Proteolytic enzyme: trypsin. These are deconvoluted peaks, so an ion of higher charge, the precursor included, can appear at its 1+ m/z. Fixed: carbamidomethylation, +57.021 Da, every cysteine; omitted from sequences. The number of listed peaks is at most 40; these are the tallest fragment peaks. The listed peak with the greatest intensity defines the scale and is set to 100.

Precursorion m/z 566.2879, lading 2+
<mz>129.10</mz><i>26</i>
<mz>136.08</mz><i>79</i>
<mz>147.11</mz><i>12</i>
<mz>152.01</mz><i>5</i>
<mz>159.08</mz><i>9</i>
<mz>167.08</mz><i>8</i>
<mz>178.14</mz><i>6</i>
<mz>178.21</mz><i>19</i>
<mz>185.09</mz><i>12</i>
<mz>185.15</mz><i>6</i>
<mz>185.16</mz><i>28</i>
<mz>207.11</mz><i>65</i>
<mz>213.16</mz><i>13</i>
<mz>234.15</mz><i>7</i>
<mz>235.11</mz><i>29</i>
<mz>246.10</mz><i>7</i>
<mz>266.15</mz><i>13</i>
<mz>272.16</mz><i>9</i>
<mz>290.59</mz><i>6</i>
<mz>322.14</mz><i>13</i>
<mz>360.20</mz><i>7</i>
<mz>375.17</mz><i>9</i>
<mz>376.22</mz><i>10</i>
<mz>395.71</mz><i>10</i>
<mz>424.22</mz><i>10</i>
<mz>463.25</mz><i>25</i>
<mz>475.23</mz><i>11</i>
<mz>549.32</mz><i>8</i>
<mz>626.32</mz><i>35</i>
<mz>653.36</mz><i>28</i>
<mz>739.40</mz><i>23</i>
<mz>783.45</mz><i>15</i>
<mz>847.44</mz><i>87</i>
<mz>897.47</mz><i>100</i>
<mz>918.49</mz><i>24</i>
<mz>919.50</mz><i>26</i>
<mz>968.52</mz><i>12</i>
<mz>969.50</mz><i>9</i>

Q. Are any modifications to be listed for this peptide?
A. No.

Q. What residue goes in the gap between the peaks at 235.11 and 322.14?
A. Measured gap 87.03 versus residue mass 87.03: a match to serine (S).

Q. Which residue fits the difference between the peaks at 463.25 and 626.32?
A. That is a gap of 163.07, so it matches tyrosine (Y) (residue mass 163.06).

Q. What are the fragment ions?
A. y1-H2O+ at 129.10; Imm-Y at 136.08; y1+ at 147.11; AS internal at 159.08; a2+ at 207.11; y2+ at 234.15; b2+ at 235.11; SAL internal at 272.16; b3+ at 322.14; b4-H2O+ at 375.17; y4+ at 376.22; y5+ at 463.25; y6+ at 626.32; y7+ at 739.40; y9+ at 897.47; y10+ at 968.52

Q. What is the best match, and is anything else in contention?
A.
1. YASALYSAASK	firm, 99%